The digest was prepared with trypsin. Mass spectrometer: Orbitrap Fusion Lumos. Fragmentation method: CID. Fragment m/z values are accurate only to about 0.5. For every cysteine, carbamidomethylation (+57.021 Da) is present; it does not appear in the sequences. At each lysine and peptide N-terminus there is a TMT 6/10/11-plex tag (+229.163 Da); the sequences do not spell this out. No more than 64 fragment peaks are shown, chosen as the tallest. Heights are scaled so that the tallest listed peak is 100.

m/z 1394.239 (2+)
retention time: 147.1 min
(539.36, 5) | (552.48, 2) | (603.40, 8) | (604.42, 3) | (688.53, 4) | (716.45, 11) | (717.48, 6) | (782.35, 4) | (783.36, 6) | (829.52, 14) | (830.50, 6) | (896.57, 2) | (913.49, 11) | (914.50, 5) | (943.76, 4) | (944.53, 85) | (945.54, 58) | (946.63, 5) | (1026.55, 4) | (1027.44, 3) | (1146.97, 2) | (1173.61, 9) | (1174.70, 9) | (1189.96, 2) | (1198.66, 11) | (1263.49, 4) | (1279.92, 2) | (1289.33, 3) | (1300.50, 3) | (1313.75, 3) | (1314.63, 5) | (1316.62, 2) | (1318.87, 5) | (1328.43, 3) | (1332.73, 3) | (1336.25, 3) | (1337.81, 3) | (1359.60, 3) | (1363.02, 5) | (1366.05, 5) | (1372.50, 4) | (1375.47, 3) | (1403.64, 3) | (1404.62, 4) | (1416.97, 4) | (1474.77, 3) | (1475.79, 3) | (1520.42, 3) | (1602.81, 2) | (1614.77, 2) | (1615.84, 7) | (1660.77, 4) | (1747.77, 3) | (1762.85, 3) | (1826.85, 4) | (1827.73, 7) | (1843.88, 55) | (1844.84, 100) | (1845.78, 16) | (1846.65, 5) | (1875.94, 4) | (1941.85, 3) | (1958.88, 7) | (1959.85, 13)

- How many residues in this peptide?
  The peptide is 20 residues long.

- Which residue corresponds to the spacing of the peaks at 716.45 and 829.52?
  The gap amounts to 113.07; the matching residue is leucine or isoleucine (L/I) at residue mass 113.08.

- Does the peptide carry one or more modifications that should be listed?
  No.

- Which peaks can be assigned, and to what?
  539.36 (y2 +YK), 782.35 (y4 +NE), 913.49 (y5 +M), 1026.55 (y6 +I), 1173.61 (y7 +F), 1403.64 (y9 +TE), 1474.77 (y10 +A), 1602.81 (y11 +Q), 1843.88 (y14 +PSG), 1958.88 (y15 +D), 603.40 (b3 +YPL), 716.45 (b4 +I), 829.52 (b5 +I), 944.53 (b6 +D), 1313.75 (b10), 1614.77 (b13 +ATE), 1826.85 (y14-NH3), 1941.85 (y15-NH3), 688.53 (a4), 604.42 (b3 13C), 717.48 (b4 13C), 914.50 (y5 13C), 945.54 (b6 13C), 1027.44 (y6 13C), 1475.79 (y10 13C)

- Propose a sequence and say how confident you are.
  YPLIIDPSGQATEFIMNEYK
Est. probability: 98%
Alternatives: none

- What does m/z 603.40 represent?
  For m/z 603.40, the assignment is b3: the first 3 residues (YPL), charge 1+.

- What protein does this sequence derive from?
  Cytoplasmic dynein 1 heavy chain 1 (DYNC1H1, Q14204), residues 3586 to 3605.

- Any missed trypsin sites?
  None.